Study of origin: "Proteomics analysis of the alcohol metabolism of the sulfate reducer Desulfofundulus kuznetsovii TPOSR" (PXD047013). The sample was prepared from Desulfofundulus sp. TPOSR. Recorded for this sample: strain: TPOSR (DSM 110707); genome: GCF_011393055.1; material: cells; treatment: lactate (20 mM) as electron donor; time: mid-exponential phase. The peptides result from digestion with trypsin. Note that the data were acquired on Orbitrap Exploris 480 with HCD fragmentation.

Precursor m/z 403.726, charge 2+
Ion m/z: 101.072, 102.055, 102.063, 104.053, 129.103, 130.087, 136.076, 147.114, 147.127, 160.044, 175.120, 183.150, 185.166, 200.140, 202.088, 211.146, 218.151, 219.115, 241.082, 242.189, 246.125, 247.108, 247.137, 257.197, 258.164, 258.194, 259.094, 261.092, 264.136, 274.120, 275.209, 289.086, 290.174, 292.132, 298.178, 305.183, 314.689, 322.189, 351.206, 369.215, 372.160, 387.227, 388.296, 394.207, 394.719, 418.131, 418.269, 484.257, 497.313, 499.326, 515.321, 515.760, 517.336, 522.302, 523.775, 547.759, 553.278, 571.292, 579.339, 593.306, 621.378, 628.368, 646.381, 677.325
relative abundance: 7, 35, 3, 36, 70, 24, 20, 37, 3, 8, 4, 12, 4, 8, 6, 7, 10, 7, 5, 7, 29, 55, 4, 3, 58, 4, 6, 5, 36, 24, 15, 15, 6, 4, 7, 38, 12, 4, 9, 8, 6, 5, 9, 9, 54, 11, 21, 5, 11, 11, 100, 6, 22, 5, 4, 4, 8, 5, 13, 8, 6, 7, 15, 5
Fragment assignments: 515.321 [y5]; 129.103 [y1-H2O]; 258.164 [y5 2+]; 394.719 [p-H2O 2+]; 305.183 [y3]; 147.114 [y1]; 264.136 [a2]; 130.087 [y1-NH3]; 274.120 [b2-H2O]; 418.269 [y4]; 136.076 [imm(Y)]; 183.150 [internal PL-CO]; 497.313 [y5-H2O]; 218.151 [y2]; 200.140 [y2-H2O]; 369.215 [internal PLSA]; 211.146 [internal PL]; 298.178 [internal PLS]; 101.072 [a1]; 372.160 [b3-NH3]; 484.257 [b4-H2O]; 571.292 [b5-H2O]; 292.132 [b2]
Best match: QYPLSAK
Estimated probability: 99%
Modifications: none
Calculated mass: 805.4334 Da
Bonds covered: 5 of 6